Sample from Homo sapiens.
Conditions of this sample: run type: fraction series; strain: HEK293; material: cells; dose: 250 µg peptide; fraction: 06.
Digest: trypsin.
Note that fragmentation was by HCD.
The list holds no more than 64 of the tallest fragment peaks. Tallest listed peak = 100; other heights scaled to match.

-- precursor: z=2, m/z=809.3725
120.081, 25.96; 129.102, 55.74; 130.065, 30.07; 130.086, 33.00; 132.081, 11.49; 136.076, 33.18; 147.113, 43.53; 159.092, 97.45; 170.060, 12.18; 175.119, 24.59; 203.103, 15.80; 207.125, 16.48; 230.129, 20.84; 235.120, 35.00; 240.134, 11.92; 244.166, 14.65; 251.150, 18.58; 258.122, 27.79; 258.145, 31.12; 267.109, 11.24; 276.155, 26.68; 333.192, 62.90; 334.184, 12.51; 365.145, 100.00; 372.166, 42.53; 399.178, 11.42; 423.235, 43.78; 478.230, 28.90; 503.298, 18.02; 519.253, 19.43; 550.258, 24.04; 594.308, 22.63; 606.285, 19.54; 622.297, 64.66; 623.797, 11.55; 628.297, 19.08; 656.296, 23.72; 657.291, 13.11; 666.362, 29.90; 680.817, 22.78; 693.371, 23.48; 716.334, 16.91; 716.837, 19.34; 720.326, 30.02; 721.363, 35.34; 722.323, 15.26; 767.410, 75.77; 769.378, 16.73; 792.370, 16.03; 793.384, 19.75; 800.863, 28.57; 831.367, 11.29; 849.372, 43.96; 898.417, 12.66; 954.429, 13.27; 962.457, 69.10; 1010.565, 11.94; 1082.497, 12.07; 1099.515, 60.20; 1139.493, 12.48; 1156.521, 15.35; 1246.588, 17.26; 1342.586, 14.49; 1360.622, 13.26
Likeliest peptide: WANFHLENSGWQ[+0.9840]K (very high, 99%)
Formula: C75H100N20O21
Calculated monoisotopic mass: 1616.7372 Da
Precursor error: -4.2 ppm
Cleavages seen: 11 of 12
From protein: Plastin-3 (PLS3, P13797)
Organism: Homo sapiens
Precursor neutral mass: 1616.730 Da
Order taken from the database: F4-H5
Ion assignments: immonium F at 120.081 | y1-18 at 129.102 | y1-17 at 130.086 | y1 at 147.113 | immonium W at 159.092 | a2 at 230.129 | int. HL at 251.150 | b2 at 258.122 | y2-18 at 258.145 | y2 at 276.155 | b3 at 372.166 | int. NFH at 399.178 | y4 at 519.253 | b9^2 at 550.258 | y5 at 606.285 | y10^2 at 623.797 | a5 at 628.297 | b5 at 656.296 | y11^2 at 680.817 | y12^2 at 716.334 | y12^2+i at 716.837 | y6 at 720.326 | b6 at 769.378 | prec-17^2 at 800.863 | y7-18 at 831.367 | y7 at 849.372 | b7 at 898.417 | y8 at 962.457 | y9-17 at 1082.497 | b9 at 1099.515 | b10-17 at 1139.493 | b10 at 1156.521 | y10 at 1246.588 | b11 at 1342.586 | y11 at 1360.622